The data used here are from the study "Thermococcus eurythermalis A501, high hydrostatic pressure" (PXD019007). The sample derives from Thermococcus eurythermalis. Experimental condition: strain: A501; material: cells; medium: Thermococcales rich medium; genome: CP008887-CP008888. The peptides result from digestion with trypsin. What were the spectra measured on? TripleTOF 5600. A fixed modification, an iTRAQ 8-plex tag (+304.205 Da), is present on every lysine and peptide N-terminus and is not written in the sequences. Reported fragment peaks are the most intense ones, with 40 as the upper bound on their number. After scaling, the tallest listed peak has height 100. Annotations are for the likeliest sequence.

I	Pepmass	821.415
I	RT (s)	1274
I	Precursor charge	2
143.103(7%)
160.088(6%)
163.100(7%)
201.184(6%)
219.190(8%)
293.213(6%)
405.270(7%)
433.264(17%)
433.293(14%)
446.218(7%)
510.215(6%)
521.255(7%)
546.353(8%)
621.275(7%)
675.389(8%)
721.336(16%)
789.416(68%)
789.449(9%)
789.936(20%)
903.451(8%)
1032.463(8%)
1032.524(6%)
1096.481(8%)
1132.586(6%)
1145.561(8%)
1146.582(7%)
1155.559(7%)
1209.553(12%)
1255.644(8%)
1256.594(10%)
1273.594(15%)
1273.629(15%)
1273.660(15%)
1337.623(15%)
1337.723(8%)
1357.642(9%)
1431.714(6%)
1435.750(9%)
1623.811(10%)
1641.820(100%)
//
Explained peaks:
- 510.215: y4
- 1096.481: y9
- 1209.553: y10 +I
- 433.264: b1 +Q
- 546.353: b2 +I
- 675.389: b3 +E
- 446.218: y4-CH4SO
- 1145.561: y10-CH4SO
- 405.270: a1
- 789.416: prec-CH4SO++
- 1641.820: prec
Ranking: {"QIESIQEMM[+15.9949]GR": "50%", "QIESIQEM[+15.9949]MGR": "40%"}
The peaks do not settle the modification site.